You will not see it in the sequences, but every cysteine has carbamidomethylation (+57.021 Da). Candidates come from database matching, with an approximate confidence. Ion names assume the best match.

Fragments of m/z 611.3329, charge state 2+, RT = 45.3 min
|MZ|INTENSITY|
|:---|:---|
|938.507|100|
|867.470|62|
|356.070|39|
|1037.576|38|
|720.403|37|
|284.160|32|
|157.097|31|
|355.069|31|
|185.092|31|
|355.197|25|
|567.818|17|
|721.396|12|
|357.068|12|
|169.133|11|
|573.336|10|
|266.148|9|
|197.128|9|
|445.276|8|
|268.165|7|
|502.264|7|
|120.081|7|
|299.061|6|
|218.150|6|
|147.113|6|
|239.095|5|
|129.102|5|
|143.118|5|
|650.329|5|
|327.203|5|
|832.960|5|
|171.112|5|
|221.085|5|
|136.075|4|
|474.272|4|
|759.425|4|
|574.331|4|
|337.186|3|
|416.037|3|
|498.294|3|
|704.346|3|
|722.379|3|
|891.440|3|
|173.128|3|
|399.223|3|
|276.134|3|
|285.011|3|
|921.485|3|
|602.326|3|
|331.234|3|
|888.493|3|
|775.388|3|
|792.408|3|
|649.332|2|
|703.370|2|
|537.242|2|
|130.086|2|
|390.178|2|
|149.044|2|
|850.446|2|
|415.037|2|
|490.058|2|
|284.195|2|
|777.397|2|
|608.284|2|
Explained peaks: 120.081: immonium F; 129.102: y1-H2O; 130.086: y1-NH3; 143.118: internal VA-CO; 147.113: y1; 157.097: a2; 169.133: internal PV-CO; 171.112: internal VA; 185.092: b2; 197.128: internal PV; 218.150: y2; 266.148: b3-H2O; 268.165: internal PVA; 276.134: internal FQ; 284.160: b3; 327.203: a4; 331.234: y3; 337.186: b4-H2O; 355.197: b4; 390.178: internal FQN; 445.276: y4; 474.272: a5; 502.264: b5; 537.242: internal FFQN; 567.818: y10++; 573.336: y5; 602.326: precursor-H2O++; 649.332: b6; 703.370: y6-NH3; 720.403: y6; 777.397: b7; 850.446: y7-NH3; 867.470: y7; 891.440: b8; 921.485: y8-NH3; 938.507: y8; 1037.576: y9
Putative IDs:
1. SPVAFFQNLAK - 99%
Molecular formula: C58H88N14O15 | Calculated mass: 1220.6554 Da | Error: -3.4 ppm | Matched intensity: 75% | Bond coverage: 10 of 10 | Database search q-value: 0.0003 | Precursor neutral mass: 1220.651 Da

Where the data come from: enzyme=trypsin. Fragmentation: HCD; instrument: LTQ Orbitrap Elite.